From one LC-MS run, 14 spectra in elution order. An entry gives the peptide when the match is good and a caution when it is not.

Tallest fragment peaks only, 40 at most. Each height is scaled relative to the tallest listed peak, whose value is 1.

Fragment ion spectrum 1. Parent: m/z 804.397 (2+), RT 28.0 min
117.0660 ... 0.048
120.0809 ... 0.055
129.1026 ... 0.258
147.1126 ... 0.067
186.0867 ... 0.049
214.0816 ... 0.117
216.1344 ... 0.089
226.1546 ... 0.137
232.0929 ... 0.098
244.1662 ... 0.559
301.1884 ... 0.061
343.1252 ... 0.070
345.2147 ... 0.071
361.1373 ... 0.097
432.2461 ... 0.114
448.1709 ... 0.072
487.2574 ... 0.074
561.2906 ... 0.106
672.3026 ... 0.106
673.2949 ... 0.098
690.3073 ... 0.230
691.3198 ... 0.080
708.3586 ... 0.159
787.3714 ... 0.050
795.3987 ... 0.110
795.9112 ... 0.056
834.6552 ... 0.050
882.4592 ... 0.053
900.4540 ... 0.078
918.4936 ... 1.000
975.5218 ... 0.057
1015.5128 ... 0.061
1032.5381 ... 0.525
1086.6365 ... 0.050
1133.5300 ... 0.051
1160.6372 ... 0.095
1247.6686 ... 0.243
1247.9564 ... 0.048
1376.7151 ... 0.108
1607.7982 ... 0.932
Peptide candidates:
#1 [+57.0215]-SSESKNPLFESTPK (0.75)
#2 none of these (0.25)
Precursor neutral mass: 1606.779 Da
Interpreted peaks: 918.4936: y8, 1607.7982: precursor, 244.1662: y2, 1032.5381: y9, 129.1026: y1-H2O, 1247.6686: y11, 690.3073: b6, 708.3586: y6, 226.1546: y2-H2O, 214.0816: b2-H2O, 432.2461: y4, 795.3987: precursor-H2O^2, 1376.7151: y12, 561.2906: y5, 672.3026: b6-H2O, 232.0929: b2, 361.1373: b3, 1160.6372: y10, 216.1344: int. SK, 900.4540: b8, 487.2574: int. PLFE, 448.1709: b4, 345.2147: y3, 343.1252: b3-H2O, 147.1126: y1, 1015.5128: y9-NH3, 120.0809: imm. F, 787.3714: b7, 117.0660: a1

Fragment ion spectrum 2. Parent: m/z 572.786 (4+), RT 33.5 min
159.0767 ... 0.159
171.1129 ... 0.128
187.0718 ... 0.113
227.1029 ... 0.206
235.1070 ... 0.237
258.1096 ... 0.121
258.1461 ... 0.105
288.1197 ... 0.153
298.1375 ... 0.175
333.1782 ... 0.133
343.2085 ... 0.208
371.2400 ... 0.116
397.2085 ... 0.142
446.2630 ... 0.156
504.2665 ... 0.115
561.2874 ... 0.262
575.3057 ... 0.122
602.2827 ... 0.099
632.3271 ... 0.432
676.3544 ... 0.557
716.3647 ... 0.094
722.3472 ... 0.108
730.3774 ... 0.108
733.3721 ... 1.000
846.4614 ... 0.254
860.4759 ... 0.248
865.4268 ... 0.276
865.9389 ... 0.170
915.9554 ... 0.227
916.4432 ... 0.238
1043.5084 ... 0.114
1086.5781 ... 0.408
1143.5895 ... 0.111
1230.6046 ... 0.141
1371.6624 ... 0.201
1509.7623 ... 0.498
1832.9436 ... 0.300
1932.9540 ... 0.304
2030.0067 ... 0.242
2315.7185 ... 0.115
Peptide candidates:
#1 AAADAGKTEDKSPEAITADLE[+57.0215]K (0.30)
#2 none of these (0.70)
Precursor neutral mass: 2287.115 Da
Interpreted peaks: 733.3721: y6, 632.3271: y5, 561.2874: y4, 846.4614: y7, 1371.6624: b14, 446.2630: y3, 288.1197: int. TAD, 1230.6046: y11, 333.1782: y2, 258.1096: int. AAD, 1143.5895: y10

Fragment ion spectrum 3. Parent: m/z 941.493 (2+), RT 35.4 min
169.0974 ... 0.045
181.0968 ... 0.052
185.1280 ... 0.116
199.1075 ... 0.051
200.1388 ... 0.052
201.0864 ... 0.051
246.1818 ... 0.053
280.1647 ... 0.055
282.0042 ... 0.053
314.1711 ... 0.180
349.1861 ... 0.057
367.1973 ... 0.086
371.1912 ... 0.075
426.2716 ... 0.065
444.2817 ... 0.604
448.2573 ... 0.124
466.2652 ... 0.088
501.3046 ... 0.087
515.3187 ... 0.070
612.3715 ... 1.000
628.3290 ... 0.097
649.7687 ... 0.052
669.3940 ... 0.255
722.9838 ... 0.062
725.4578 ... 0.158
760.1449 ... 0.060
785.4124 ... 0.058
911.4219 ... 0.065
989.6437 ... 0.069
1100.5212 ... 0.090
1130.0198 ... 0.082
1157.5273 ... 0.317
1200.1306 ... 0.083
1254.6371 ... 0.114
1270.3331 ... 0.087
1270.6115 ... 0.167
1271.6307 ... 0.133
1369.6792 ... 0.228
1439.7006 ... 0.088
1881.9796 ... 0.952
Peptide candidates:
#1 IAEAKDED[+57.0215]EVIPAPTVK (0.30)
#2 IAEAKDE[+57.0215]DEVIPAPTVK (0.25)
#3 IAEAKDEDE[+57.0215]VIPAPTVK (0.20)
#4 none of these (0.25)
The doubt is over which residue is modified.
Precursor neutral mass: 1880.971 Da
Interpreted peaks, assuming the first: 612.3715: y6, 1881.9796: precursor, 444.2817: y4, 1157.5273: b10, 1369.6792: y12, 314.1711: b3, 1270.6115: b11, 725.4578: y7, 185.1280: b2, 628.3290: b6, 466.2652: int. PAPTV, 367.1973: b4-H2O, 515.3187: y5, 426.2716: y4-H2O, 911.4219: b8-H2O, 246.1818: y2, 200.1388: int. AK, 181.0968: int. PT-H2O, 201.0864: int. AE, 199.1075: int. PT, 169.0974: int. PA

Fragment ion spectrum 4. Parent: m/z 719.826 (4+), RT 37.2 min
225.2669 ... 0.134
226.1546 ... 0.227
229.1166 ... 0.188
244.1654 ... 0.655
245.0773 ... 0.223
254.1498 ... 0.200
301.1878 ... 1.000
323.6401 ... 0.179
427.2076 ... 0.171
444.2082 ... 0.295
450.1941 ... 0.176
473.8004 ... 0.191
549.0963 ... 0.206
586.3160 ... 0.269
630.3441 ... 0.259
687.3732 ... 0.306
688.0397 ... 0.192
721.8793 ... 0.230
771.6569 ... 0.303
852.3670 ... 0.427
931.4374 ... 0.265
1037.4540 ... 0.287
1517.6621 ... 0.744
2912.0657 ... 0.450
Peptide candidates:
#1 ASLGDKKAEDEEEDEGEIDETGLD[+57.0215]PK (0.30)
#2 none of these (0.70)
Precursor neutral mass: 2875.275 Da
Interpreted peaks: 1517.6621: b14, 244.1654: y2, 852.3670: b16^2, 687.3732: y6, 444.2082: b5, 586.3160: y5, 931.4374: y8, 226.1546: y2-H2O, 245.0773: int. ED, 254.1498: b3-H2O, 229.1166: int. ID

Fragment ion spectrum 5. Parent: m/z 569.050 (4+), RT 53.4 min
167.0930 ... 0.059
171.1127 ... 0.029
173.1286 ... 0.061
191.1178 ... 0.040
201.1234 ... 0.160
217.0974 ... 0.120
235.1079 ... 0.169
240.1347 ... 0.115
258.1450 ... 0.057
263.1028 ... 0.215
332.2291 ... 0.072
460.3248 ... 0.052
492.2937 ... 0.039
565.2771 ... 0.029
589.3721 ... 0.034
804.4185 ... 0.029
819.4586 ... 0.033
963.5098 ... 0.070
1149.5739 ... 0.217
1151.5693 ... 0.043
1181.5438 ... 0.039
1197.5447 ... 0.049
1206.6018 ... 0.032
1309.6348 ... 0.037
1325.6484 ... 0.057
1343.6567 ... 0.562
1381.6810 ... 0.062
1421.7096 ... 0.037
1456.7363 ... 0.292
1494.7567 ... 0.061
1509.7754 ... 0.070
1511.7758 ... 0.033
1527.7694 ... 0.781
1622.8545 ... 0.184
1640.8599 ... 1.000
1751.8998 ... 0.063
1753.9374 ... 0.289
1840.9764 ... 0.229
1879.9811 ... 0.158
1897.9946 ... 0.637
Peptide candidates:
#1 FDLGSLLALH[+57.0215]GEGSTEEKGKK (0.40)
#2 FDLGSLLALHGE[+57.0215]GSTEEKGKK (0.30)
#3 none of these (0.30)
The doubt is over which residue is modified.
Precursor neutral mass: 2272.171 Da
Interpreted peaks, assuming the first: 1640.8599: y15, 1527.7694: y14, 1897.9946: y18, 1343.6567: y12, 1456.7363: y13, 1753.9374: y16, 1840.9764: y17, 1149.5739: y11, 263.1028: b2, 1622.8545: y15-H2O, 235.1079: a2, 201.1234: int. SL, 1879.9811: y18-H2O, 240.1347: int. EK-H2O, 332.2291: y3, 1509.7754: y14-H2O, 963.5098: y9, 173.1286: int. SL-CO, 258.1450: int. EK, 1325.6484: y12-H2O, 460.3248: y4, 492.2937: int. LALH[+57.0215], 589.3721: y5, 819.4586: y7, 171.1127: int. LG

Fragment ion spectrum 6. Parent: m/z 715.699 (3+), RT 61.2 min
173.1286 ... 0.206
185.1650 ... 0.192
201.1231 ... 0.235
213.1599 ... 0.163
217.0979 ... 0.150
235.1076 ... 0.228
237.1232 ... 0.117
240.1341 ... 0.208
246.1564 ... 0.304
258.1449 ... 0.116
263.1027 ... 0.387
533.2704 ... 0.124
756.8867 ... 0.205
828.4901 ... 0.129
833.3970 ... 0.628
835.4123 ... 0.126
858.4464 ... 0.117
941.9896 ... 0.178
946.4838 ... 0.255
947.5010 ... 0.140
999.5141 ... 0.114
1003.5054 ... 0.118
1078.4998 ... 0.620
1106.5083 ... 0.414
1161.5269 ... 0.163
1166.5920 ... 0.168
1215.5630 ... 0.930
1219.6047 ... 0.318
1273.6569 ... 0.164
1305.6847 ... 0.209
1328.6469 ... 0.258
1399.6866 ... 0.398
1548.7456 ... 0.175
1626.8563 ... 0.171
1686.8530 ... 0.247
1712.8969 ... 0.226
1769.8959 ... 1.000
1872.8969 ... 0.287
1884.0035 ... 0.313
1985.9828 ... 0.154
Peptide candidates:
#1 FDLGSLLALHGE[+57.0215]GSTEEKGK (0.50)
#2 FDLGSLLALHGEGSTEE[+57.0215]KGK (0.10)
#3 FDLGSLLALHGEGSTE[+57.0215]EKGK (0.05)
#4 FDLGSLLALHGEGSTEEK[+57.0215]GK (0.05)
#5 none of these (0.30)
The doubt is over which residue is modified.
Precursor neutral mass: 2144.075 Da
Interpreted peaks, assuming the first: 1769.8959: y17, 1215.5630: y11, 1078.4998: y10, 1399.6866: y13, 263.1027: b2, 1328.6469: y12, 201.1231: int. SL, 235.1076: a2, 1712.8969: y16, 240.1341: int. EK-H2O, 173.1286: int. SL-CO, 756.8867: y14^2, 941.9896: y18^2, 835.4123: y8, 258.1449: int. EK, 999.5141: y19^2

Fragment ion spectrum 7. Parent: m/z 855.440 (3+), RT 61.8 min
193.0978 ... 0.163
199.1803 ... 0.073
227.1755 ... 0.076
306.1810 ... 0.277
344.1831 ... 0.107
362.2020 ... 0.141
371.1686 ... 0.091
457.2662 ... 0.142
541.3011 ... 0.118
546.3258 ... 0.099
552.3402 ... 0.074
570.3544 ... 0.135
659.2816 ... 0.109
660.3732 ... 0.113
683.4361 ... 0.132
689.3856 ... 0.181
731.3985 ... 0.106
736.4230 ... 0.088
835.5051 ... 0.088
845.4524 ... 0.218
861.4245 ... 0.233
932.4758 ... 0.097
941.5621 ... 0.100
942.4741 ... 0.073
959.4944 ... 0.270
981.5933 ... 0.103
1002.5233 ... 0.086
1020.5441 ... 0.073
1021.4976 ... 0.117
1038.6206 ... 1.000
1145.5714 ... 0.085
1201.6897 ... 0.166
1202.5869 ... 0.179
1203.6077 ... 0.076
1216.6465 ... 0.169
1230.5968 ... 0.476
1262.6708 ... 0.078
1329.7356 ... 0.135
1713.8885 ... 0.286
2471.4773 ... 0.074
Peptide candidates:
#1 [+57.0215]-YLDKATGLTLTQGWNNANALNTK (0.20)
#2 YLD[+57.0215]KATGLTLTQGWNNANALNTK (0.10)
#3 YLDK[+57.0215]ATGLTLTQGWNNANALNTK (0.05)
#4 none of these (0.65)
The doubt is over which residue is modified.
Precursor neutral mass: 2563.298 Da
Interpreted peaks, assuming the first: 306.1810: a2, 959.4944: y9, 845.4524: y8, 1202.5869: y11, 1216.6465: b11-H2O, 193.0978: a1, 362.2020: y3, 660.3732: y6, 731.3985: y7, 546.3258: y5, 371.1686: int. NANA, 1002.5233: b9-H2O, 1145.5714: y10, 1020.5441: b9, 942.4741: y9-NH3

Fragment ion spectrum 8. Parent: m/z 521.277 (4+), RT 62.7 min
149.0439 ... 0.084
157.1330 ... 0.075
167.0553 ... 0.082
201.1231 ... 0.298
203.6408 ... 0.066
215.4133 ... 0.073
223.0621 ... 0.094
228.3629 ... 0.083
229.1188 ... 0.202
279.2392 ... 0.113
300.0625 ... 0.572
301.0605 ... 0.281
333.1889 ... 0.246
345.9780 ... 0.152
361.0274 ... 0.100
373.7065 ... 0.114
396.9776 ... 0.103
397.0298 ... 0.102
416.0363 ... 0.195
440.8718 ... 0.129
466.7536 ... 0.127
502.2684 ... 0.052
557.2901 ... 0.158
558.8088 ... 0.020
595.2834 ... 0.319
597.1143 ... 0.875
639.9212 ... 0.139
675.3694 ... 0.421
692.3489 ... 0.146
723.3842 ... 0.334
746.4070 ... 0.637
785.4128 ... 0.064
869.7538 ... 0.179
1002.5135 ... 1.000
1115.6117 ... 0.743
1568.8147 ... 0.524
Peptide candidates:
#1 IDLATGKID[+57.0215]DFIKFDTGR (0.20)
#2 IDLATGKIDD[+57.0215]FIKFDTGR (0.20)
#3 none of these (0.60)
The doubt is over which residue is modified.
Precursor neutral mass: 2081.079 Da
Interpreted peaks, assuming the first: 1568.8147: y13, 723.3842: y6, 595.2834: y5, 201.1231: a2, 333.1889: y3, 229.1188: b2, 557.2901: y14^3, 692.3489: y11^2

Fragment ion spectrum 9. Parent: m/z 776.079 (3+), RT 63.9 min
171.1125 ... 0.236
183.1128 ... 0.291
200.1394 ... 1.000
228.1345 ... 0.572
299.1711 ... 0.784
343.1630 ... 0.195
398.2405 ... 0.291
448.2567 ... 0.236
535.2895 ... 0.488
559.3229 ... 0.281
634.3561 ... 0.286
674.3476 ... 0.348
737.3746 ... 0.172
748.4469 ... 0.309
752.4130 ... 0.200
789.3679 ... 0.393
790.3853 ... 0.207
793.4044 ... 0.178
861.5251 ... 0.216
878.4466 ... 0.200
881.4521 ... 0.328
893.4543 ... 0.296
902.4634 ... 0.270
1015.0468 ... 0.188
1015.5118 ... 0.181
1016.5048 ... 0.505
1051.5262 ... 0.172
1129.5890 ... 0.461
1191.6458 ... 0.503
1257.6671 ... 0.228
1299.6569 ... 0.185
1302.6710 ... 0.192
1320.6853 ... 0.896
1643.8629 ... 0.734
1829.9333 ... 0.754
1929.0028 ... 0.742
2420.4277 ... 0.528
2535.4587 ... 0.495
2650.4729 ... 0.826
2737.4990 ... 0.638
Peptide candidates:
#1 GIQVVE[+57.0215]GLSEKLNIDDLNNAK (0.70)
#2 none of these (0.30)
Precursor neutral mass: 2325.215 Da
Interpreted peaks: 200.1394: y2-H2O, 299.1711: b3, 1829.9333: y16, 1929.0028: y17, 1643.8629: y15, 1016.5048: y9, 1129.5890: y10, 789.3679: y7, 674.3476: y6, 398.2405: b4, 559.3229: y5, 902.4634: y8, 171.1125: b2, 1257.6671: y11, 343.1630: int. VE[+57.0215]G, 1051.5262: b10-H2O, 737.3746: y13^2

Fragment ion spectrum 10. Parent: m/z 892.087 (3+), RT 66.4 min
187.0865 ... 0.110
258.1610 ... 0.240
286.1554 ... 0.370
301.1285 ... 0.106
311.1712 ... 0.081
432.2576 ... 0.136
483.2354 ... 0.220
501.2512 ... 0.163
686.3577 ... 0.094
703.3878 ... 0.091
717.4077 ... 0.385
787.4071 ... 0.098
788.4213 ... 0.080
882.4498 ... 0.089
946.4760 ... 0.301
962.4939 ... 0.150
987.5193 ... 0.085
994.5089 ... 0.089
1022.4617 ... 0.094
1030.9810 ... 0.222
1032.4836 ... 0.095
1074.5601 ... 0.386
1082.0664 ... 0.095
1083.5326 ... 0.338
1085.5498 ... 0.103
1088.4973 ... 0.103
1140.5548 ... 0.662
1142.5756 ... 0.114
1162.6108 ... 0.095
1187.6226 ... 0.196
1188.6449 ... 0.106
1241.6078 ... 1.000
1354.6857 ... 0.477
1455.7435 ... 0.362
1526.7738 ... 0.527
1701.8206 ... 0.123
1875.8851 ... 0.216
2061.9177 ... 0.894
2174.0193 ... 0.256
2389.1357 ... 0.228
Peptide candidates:
#1 VWNTIGE[+57.0215]C[+57.0215]MATLTGHNDWVSAVR (0.70)
#2 VWNTIGEC[+57.0215]M[+57.0215]ATLTGHNDWVSAVR (0.05)
#3 none of these (0.25)
The doubt is over which residue is modified.
Precursor neutral mass: 2673.239 Da
Interpreted peaks, assuming the first: 1241.6078: y11, 1140.5548: y10, 1526.7738: y14, 1354.6857: y12, 717.4077: y6, 286.1554: b2, 1455.7435: y13, 1083.5326: y9, 946.4760: y8, 2174.0193: y19, 258.1610: a2, 2389.1357: y21, 1030.9810: y18^2, 483.2354: b4-H2O, 501.2512: b4, 432.2576: y4, 301.1285: int. WN, 1022.4617: y18-NH3^2

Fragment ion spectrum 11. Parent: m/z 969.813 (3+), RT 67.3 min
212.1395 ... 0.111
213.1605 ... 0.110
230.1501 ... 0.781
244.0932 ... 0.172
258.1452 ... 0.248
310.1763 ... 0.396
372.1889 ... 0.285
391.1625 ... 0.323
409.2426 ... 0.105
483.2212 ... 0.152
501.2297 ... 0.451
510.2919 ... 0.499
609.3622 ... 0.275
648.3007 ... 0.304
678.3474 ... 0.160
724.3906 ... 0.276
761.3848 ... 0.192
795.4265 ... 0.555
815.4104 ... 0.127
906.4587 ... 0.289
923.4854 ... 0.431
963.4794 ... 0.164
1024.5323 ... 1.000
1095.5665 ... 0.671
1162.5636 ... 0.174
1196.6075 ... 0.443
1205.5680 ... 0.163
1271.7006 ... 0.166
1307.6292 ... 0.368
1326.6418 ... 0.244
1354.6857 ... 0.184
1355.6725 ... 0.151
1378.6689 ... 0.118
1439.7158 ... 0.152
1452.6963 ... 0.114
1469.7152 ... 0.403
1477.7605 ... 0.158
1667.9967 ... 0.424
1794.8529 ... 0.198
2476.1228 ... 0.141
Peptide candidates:
#1 [+57.0215]-SLNEFLADKSYIDGTTATQADVTVYK (0.70)
#2 none of these (0.30)
Precursor neutral mass: 2906.417 Da
Interpreted peaks: 1024.5323: y9, 230.1501: a2, 1095.5665: y10, 795.4265: y7, 510.2919: y4, 501.2297: b4, 1196.6075: y11, 923.4854: y8, 1469.7152: y14, 310.1763: y2, 1307.6292: b11-H2O, 391.1625: int. NEF, 648.3007: b5, 906.4587: y8-NH3, 372.1889: b3, 724.3906: y6, 609.3622: y5, 258.1452: b2, 1794.8529: b16-H2O, 761.3848: b6, 1354.6857: y13, 244.0932: int. NE, 483.2212: b4-H2O, 1452.6963: y14-NH3, 409.2426: y3

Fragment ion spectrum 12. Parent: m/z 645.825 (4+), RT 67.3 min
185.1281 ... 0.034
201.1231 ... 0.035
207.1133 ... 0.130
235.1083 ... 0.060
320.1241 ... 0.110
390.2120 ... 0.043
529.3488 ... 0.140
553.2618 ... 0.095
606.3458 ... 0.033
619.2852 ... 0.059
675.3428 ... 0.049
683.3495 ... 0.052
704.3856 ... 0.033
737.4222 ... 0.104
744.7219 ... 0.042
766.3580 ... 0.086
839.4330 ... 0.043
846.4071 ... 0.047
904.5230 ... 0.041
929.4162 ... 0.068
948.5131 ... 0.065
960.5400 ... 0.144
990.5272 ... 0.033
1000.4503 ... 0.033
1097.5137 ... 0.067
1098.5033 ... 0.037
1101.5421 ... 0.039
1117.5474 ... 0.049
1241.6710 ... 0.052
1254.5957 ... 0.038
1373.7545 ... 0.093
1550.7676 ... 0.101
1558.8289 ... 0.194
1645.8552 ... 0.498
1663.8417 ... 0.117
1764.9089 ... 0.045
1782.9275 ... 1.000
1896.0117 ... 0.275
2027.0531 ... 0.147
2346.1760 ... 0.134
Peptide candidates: none found
Precursor neutral mass: 2579.271 Da

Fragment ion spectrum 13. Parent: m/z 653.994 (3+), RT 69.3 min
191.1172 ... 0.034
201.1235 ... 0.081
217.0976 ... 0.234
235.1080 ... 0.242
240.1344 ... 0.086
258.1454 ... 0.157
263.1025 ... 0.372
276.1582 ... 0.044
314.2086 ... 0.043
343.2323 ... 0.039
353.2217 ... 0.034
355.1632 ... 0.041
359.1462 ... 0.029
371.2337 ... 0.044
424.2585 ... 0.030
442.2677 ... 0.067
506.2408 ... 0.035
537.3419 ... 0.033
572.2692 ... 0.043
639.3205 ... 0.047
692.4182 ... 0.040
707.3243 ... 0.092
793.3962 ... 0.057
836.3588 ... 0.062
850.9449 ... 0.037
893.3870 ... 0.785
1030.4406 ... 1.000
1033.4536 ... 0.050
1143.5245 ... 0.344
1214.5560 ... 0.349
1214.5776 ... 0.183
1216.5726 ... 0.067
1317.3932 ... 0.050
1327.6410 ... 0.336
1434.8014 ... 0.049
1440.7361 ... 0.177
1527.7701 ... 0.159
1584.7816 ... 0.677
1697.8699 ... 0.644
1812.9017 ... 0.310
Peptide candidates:
#1 FDLGSLLALHGEGSTE[+57.0215]EK (0.50)
#2 FDLGSLLALHGE[+57.0215]GSTEEK (0.10)
#3 none of these (0.40)
The doubt is over which residue is modified.
Precursor neutral mass: 1958.960 Da
Interpreted peaks, assuming the first: 1030.4406: y9, 893.3870: y8, 1584.7816: y15, 1697.8699: y16, 263.1025: b2, 1214.5560: y11, 1143.5245: y10, 1327.6410: y12, 1812.9017: y17, 235.1080: a2, 1440.7361: y13, 1527.7701: y14, 258.1454: y2-H2O, 707.3243: y6, 201.1235: int. SL, 836.3588: y7, 276.1582: y2, 314.2086: int. SLL, 572.2692: y10^2

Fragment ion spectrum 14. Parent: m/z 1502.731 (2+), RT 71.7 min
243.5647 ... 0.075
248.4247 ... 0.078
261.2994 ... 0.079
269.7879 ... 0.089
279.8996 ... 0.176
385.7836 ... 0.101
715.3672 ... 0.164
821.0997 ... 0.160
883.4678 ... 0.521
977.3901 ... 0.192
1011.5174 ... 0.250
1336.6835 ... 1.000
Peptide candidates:
#1 ASEVASFEQVDVSATFPVEQPAPE[+57.0215]SGLR (0.35)
#2 none of these (0.65)
Precursor neutral mass: 3003.447 Da
Interpreted peaks: 1336.6835: y12, 883.4678: y8, 1011.5174: y9, 715.3672: y6

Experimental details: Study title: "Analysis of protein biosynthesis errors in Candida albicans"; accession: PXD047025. organism=Candida albicans. Sample conditions: strain: T0; genotype: wild type; material: cells; medium: YPD; time: exponential phase (OD 1.0-1.5). Proteins were proteolysed with trypsin. Acquisition instrument: Q Exactive.